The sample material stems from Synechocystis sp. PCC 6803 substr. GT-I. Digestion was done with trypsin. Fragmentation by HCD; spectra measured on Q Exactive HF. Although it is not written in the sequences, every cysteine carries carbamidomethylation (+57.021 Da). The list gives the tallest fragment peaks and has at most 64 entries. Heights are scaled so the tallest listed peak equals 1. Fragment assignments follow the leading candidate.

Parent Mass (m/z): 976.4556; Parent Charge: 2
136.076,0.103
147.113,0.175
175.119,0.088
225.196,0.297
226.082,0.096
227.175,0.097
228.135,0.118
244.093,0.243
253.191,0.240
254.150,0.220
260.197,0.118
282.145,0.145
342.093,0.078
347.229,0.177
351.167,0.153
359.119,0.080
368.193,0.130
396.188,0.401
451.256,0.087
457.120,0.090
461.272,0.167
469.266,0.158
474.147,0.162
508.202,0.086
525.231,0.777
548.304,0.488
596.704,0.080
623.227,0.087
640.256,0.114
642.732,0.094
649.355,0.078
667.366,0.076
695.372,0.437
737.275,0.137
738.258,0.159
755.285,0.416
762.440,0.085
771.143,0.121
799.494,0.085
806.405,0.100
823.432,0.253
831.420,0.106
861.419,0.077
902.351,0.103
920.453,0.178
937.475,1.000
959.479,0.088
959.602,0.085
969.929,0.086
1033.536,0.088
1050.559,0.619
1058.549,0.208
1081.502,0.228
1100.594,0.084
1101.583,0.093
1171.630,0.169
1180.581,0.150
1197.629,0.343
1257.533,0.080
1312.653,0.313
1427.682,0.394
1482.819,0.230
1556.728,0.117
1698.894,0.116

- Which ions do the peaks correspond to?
  y1 at 147.113 | y2 at 260.197 | y3 at 347.229 | y4 at 461.272 | y5 at 548.304 | y6 at 695.372 | y7 at 823.432 | y8 at 937.475 | y9 at 1050.559 | y10 at 1197.629 | y11 at 1312.653 | y12 at 1427.682 | y13 at 1556.728 | b3 at 282.145 | b4 at 396.188 | b5 at 525.231 | b6 at 640.256 | b7 at 755.285 | b8 at 902.351 | b11 at 1257.533 | y7-NH3 at 806.405 | y8-NH3 at 920.453 | y9-NH3 at 1033.536 | b5-NH3 at 508.202 | b6-NH3 at 623.227 | b7-H2O at 737.275 | b7-NH3 at 738.258 | a3 at 254.150 | a4 at 368.193 | internal NE-H2O at 226.082 | internal IN at 228.135 | internal NE at 244.093 | internal NED at 359.119 | internal NEDD at 474.147

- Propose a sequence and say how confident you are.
  (pyro)-QGINEDDFLNQFSNSLK (prob. 0.99)

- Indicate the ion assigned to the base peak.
  m/z: 937.475 | Ion: y8 | Description: the last 8 residues (NQFSNSLK), charge 1+